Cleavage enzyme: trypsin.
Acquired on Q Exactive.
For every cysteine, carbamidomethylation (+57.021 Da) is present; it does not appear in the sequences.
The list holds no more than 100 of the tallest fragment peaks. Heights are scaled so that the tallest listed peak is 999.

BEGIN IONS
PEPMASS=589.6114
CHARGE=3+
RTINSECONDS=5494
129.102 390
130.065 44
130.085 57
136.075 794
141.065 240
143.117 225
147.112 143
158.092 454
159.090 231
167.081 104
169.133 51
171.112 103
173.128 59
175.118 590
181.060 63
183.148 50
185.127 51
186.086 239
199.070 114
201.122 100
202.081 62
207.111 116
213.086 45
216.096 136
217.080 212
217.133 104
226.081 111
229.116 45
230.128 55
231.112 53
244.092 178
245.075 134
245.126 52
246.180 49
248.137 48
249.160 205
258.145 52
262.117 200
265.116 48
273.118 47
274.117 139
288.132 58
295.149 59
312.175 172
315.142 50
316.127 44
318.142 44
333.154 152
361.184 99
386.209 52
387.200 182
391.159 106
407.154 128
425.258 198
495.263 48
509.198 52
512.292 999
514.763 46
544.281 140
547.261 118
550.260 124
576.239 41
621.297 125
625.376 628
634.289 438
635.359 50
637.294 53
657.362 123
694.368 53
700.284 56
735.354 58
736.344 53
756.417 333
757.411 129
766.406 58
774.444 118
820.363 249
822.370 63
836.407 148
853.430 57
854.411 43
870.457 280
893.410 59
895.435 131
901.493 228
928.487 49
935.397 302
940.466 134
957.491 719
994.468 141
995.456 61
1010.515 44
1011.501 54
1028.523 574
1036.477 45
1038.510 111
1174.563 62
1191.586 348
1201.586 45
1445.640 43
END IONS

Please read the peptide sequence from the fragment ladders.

Neutral mass 1765.812 Da (precursor m/z 589.6114, 3+).

Reading from the C-terminal end, the y series starts at water plus a proton (19.018):
y1 175.118: +156.100 = R
y2 312.175: +137.057 = H
y3 425.258: +113.083 = L/I
y4 512.292: +87.034 = S
y5 625.376: +113.084 = L/I
y6 756.417: +131.041 = M
y7 870.457: +114.040 = N
y8 957.491: +87.034 = S
y9 1028.523: +71.032 = A
y10 1191.586: +163.063 = Y
How far from the last y ion to MH+? 575.23 = a stretch that the mass alone does not identify

b series, N-terminal end first, starting from the mass of a proton (1.007):
b2 186.086: +185.079 = a gap consistent with A + N, or G + Q
b3 333.154: +147.068 = F
b5 576.239: +243.085 = a gap consistent with D + Q, or E + N, or G + W

Result: [185.079 Da]F[243.085 Da]YASNMLSLHR, incomplete where a mass is shown. I and L are not distinguished.

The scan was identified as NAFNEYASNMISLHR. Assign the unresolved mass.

185.079 = NA (calculated 185.080)
243.085 = NE (calculated 243.086)
The peptide's calculated mass is 1765.821 Da.

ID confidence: 99%
Annotated peaks:
136.08	imm Y
158.09	a2
173.13	int IS-CO
175.12	y1
186.09	b2
201.12	int IS
202.08	int SN
216.10	int NE-CO
226.08	int NE-H2O
244.09	int NE
248.14	y4-NH3++
262.12	int FN
273.12	int ASN
295.15	y2-NH3
312.18	y2
315.14	b3-H2O
316.13	b3-NH3
333.15	b3
391.16	int FNE
407.15	int NEY
425.26	y3
495.26	y4-NH3
512.29	y4
514.76	y9++
576.24	b5
625.38	y5
756.42	y6
853.43	y7-NH3
870.46	y7
940.47	y8-NH3
957.49	y8
1010.52	y9-H2O
1011.50	y9-NH3
1028.52	y9
1174.56	y10-NH3
1191.59	y10